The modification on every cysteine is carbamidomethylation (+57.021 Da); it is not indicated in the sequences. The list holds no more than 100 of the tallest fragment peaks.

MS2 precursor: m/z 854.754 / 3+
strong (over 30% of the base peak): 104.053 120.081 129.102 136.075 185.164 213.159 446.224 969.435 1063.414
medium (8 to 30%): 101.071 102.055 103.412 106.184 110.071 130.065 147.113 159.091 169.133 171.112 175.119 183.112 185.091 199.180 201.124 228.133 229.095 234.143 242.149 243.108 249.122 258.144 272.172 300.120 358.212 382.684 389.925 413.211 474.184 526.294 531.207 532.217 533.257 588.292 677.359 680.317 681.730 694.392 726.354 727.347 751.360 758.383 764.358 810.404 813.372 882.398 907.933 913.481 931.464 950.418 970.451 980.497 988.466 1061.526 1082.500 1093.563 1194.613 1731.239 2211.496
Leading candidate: VLNNFDFQVQKFISMAFSPDSK
Est. probability: 90%
Modified residues: none; Elemental formula: C118H176N28O34S; Matched intensity: 43%; Backbone bonds with an ion: 11 of 21; Protein match: Cilia- and flagella-associated protein 57 (CFAP57, Q96MR6); Residues: 99-120; Stretches of unproven order: V1-L2, F5-F12, P19-D20
Peak assignments:
mz,ion
120.081,F immonium
185.164,a2
129.102,y1-H2O
446.224,y4
213.159,b2
969.435,y9
104.053,M immonium
234.143,y2
300.120,internal SPD
1061.526,y18^2
751.360,y7
1082.500,y10
147.113,y1
101.071,Q immonium
533.257,y5
680.317,y6
882.398,y8

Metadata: This one is from Homo sapiens. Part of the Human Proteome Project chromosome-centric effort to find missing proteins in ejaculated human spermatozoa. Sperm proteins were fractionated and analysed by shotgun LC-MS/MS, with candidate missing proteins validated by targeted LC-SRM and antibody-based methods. For digestion, trypsin was used. The data were collected using HCD fragmentation.